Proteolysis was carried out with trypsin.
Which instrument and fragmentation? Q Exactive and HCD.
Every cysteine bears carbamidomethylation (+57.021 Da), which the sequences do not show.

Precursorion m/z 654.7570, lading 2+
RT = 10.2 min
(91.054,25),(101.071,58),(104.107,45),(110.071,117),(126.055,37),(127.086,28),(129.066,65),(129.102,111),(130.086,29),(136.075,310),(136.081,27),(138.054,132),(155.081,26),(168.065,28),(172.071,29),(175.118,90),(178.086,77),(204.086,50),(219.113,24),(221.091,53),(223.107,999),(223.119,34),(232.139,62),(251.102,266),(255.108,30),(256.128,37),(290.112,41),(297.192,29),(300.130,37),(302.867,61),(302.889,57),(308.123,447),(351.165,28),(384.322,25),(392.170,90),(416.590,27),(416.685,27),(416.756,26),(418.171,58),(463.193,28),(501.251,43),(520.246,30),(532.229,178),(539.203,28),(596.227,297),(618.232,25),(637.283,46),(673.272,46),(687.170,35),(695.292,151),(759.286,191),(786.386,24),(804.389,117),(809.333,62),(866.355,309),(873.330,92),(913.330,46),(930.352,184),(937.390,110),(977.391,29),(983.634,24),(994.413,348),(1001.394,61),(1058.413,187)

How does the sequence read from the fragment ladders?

The precursor, m/z 654.7570 with charge state 2+, has neutral mass 1307.499 Da.

y ions read from the C-terminal end; the starting point is water plus a proton (19.018):
y1 175.118: +156.100 = R
y2 232.139: +57.021 = G
y3 392.170: +160.031 = C(+57.02)
y4 539.203: +147.033 = M(+15.99)
y5 596.227: +57.024 = G
y6 759.286: +163.059 = Y
y7 873.330: +114.044 = N
y8 930.352: +57.022 = G
y9 1001.394: +71.042 = A
y10 1058.413: +57.019 = G
From the end of the y ladder to the whole peptide (MH+): 250.09 = a gap (could be S + Y, in either order)

b series (read from the N-terminus; start 1.007, a proton):
b2 251.102: +250.095 = a gap (could be S + Y, in either order)
b3 308.123: +57.021 = G

From these steps alone: [gap 250.095]GAGNYGM[+15.9949]CGR.

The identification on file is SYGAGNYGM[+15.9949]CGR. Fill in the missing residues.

250.095: SY, 250.095 by calculation
Its calculated mass is 1307.502 Da, and the precursor gives 1307.499.

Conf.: 99%
Fragment ions: internal-GA-CO (101.071); internal-GA (129.066); imm(Y) (136.075); internal-GN (172.071); y1 (175.118); internal-YG (221.091); a2 (223.107); y2 (232.139); b2 (251.102); b3-H2O (290.112); internal-GAGN (300.130); b3 (308.123); y3 (392.170); b5-H2O (418.171); y5-CH4SO (532.229); y4 (539.203); y5 (596.227); y6-CH4SO (695.292); y6 (759.286); y7-CH4SO (809.333); y8-CH4SO (866.355); y7 (873.330); y8-NH3 (913.330); y8 (930.352); y9-CH4SO (937.390); y10-CH4SO (994.413); y9 (1001.394); y10 (1058.413)